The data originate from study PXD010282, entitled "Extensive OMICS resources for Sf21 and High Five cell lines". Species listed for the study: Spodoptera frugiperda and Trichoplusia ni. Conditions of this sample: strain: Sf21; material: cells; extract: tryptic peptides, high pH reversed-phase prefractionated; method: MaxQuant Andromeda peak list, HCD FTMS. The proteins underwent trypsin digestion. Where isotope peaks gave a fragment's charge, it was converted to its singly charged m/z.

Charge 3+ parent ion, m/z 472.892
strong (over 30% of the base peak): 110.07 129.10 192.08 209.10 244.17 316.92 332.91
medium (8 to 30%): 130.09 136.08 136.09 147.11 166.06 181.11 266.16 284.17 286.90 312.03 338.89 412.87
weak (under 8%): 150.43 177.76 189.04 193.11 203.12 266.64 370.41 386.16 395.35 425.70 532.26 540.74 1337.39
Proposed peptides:
1. AHMVQHYHEHK (very likely, 90%)
Chemical formula: C62H89N21O16S; Theoretical neutral mass: 1415.6517 Da; Intensity explained: 47%; Backbone bonds with an ion: 4 of 10; Order taken from the database: A1-H2, M3-Q5, H6-E9
Peak annotations: 110.07 -> imm. H, 209.10 -> b2, 129.10 -> y1-18, 181.11 -> a2, 284.17 -> y2, 266.16 -> y2-18, 130.09 -> y1-17, 147.11 -> y1, 136.08 -> imm. Y, 532.26 -> y4-18, 425.70 -> y6(2+), 266.64 -> y4-18(2+)